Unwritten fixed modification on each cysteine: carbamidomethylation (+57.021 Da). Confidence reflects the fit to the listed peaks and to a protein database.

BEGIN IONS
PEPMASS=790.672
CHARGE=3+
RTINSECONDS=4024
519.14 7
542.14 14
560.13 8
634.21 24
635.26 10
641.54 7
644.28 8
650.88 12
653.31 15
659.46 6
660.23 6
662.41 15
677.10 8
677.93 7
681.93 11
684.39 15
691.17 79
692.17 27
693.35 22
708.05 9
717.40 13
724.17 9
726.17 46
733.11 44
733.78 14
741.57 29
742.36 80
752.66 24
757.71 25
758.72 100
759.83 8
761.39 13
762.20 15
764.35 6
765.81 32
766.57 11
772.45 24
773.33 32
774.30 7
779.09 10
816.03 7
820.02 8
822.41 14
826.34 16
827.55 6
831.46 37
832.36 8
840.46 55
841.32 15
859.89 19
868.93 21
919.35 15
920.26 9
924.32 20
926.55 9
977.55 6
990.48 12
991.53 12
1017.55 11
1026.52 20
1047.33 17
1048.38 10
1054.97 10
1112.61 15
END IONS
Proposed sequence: RDS[+79.9663]LTSPEDELGAEVGDEAGDK (50%) or RDSLTS[+79.9663]PEDELGAEVGDEAGDK (35%) or RDSLT[+79.9663]SPEDELGAEVGDEAGDK (10%)
Too few site-determining ions to place the modification firmly.
Species: Mus musculus; Neutral mass: 2368.994 Da
Identified fragments for the leading candidate:
519.14,y5
634.21,y6
635.26,y6 13C
653.31,b5 or b11-18(2+)
662.41,b11(2+)
677.10,b13-98(2+)
691.17,y7
692.17,y7 13C
726.17,b13(2+)
816.03,y16(2+)
820.02,b16-98(2+)
831.46,b15-18(2+)
840.46,b15(2+)
868.93,b16(2+)
919.35,y9
920.26,y9 13C
926.55,b17(2+)
977.55,b19-98(2+)
990.48,y10
1026.52,b19(2+)
1047.33,y11
1048.38,y11 13C
1054.97,b20(2+)
1112.61,b21(2+)

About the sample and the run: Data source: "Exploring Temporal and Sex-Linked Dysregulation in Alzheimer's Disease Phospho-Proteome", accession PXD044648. The sample derives from Mus musculus. Sample conditions: material: hippocampus; time: 9 months of age; extract: TiO2-enriched phosphopeptides. The enzyme used for digestion was trypsin. Acquisition: CID on LTQ Orbitrap Elite. Low-resolution MS/MS; allow 0.5 m/z on fragment masses.